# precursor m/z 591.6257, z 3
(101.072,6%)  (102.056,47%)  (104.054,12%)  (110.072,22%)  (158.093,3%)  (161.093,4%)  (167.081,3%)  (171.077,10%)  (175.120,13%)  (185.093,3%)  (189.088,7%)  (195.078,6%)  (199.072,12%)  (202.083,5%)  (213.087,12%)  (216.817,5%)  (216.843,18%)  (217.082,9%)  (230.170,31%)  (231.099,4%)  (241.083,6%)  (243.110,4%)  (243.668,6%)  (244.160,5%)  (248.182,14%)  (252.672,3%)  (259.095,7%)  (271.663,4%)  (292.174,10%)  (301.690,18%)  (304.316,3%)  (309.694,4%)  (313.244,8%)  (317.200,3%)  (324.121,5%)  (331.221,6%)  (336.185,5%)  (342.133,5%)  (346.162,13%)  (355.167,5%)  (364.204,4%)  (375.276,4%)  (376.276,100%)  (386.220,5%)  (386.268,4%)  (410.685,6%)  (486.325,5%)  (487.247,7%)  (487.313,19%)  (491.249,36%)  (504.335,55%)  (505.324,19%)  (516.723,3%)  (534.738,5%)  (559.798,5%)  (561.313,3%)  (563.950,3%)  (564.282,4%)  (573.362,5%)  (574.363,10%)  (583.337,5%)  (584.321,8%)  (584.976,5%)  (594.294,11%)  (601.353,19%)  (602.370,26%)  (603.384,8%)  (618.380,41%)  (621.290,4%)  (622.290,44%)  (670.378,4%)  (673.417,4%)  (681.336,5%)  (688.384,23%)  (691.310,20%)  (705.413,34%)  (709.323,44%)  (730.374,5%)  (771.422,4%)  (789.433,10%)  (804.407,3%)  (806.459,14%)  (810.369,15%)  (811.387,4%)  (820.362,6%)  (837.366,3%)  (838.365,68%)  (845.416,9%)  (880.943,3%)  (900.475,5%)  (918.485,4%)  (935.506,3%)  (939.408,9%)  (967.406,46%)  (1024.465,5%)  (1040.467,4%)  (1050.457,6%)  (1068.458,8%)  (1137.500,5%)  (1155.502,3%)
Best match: (+229.16)-TC(+57.02)MSEETSNQK(+229.16)
Confidence in the match: 99%
Close rivals: -
PTMs: a TMT 6/10/11-plex tag on the N-terminus, carbamidomethylation on C2 and a TMT 6/10/11-plex tag on K11
Calculated mass: 1771.8486 Da
Precursor mass error: +3.7 ppm
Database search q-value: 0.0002
Neutral mass: 1771.855 Da
Interpreted peaks: {"imm. Q": 101.072, "imm. E": 102.056, "imm. M": 104.054, "TS-CO internal": 161.093, "TS-H2O internal": 171.077, "TS internal": 189.088, "SE-H2O internal": 199.072, "SN internal": 202.083, "ET-H2O internal": 213.087, "SE internal": 217.082, "whole tag": 230.170, "ET internal": 231.099, "EE-H2O internal": 241.083, "NQ internal": 243.110, "y2-NH3++": 244.160, "y2++": 252.672, "EE internal": 259.095, "y3++": 309.694, "b1": 331.221, "y1": 376.276, "y2-H2O": 486.325, "y2-NH3": 487.313, "b2": 491.249, "y2": 504.335, "a3": 594.294, "y3-NH3": 601.353, "y3": 618.380, "b3": 622.290, "y4-NH3": 688.384, "b4-H2O": 691.310, "y4": 705.413, "b4": 709.323, "y5-NH3": 789.433, "y5": 806.459, "a5": 810.369, "b5-H2O": 820.362, "b5": 838.365, "y6-NH3": 918.485, "y6": 935.506, "b6": 967.406, "a7": 1040.467, "b7-H2O": 1050.457, "b7": 1068.458, "b8": 1155.502}

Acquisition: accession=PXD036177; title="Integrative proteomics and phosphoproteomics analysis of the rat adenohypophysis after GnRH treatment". Material from Rattus norvegicus was analysed. Conditions of this sample: material: adenohypophysis; multiplexed conditions: negative control and GnRH (gonadorelin) treated. The sample was digested using trypsin. Run on Q Exactive HF, fragmented with HCD.